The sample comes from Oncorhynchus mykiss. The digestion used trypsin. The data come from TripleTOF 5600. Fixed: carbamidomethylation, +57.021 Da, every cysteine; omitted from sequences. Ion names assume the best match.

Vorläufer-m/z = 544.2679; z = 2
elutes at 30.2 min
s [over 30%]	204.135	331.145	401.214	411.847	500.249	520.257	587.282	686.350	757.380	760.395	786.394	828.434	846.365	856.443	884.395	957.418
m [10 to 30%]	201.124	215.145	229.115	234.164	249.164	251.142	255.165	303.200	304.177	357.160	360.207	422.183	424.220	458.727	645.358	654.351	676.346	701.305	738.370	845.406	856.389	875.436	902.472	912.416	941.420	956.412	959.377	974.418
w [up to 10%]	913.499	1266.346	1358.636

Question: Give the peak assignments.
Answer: 401.214 y3 +PER | 587.282 y5 +AD | 686.350 y6 +V | 757.380 y7 +A | 828.434 y8 +A | 331.145 b4

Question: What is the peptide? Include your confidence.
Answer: AGMAAVADPER
Confidence: 0.90